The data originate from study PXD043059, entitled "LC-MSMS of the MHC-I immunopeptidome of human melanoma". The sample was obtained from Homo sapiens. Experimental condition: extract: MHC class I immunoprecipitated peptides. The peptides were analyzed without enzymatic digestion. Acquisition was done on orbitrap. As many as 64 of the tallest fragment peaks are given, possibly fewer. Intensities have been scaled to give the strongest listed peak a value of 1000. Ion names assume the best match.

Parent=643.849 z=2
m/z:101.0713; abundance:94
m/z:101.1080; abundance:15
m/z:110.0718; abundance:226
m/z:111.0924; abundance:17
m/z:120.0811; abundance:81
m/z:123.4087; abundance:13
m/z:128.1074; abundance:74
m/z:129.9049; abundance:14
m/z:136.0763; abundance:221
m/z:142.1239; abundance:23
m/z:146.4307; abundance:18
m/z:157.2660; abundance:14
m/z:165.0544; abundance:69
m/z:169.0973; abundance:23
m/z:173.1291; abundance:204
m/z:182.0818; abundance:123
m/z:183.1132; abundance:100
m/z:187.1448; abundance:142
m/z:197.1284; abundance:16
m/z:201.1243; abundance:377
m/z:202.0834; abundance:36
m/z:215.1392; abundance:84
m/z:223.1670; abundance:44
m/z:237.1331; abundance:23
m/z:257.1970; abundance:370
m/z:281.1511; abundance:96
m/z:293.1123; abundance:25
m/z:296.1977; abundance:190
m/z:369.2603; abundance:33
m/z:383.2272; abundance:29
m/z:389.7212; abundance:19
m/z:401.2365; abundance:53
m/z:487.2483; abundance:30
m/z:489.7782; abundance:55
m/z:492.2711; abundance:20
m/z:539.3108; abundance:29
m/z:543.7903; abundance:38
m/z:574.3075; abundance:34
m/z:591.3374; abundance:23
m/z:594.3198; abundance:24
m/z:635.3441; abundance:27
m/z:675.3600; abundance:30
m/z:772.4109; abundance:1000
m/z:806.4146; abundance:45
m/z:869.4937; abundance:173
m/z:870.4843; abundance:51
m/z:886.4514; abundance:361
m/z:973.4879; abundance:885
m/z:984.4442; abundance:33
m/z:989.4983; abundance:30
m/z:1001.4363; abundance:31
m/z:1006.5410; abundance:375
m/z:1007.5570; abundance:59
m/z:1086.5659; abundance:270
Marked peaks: 182.0818 = y1 +Y, 281.1511 = y2 +V, 574.3075 = y4 +RH, 675.3600 = y5 +T, 772.4109 = y6 +P, 886.4514 = y7 +N, 973.4879 = y8 +S, 487.2483 = y8(2+), 1086.5659 = y9 +I, 543.7903 = y9(2+), 594.3198 = y10(2+) +T, 201.1243 = b2 +VT, 401.2365 = b4 +IS, 869.4937 = b8, 1006.5410 = b9 +H, 183.1132 = b2-18, 296.1977 = b3-18, 383.2272 = b4-18, 173.1291 = a2, 635.3441 = prec-17(2+), 187.1448 = TI-28 internal, 197.1284 = TI-18 internal, 202.0834 = SN internal, 215.1392 = TI internal, 237.1331 = HV internal, 492.2711 = PTRH internal, 591.3374 = PTRHV internal, 110.0718 = imm(H), 136.0763 = imm(Y)
Best candidate: VTISNPTRHVY
How sure: 0.99
Alternatives: none close
Modifications: none
Monoisotopic mass: 1285.6779 Da
Explained intensity: 80%
Cleavages seen: 10 of 10
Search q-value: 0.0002
Order not shown by the fragments: none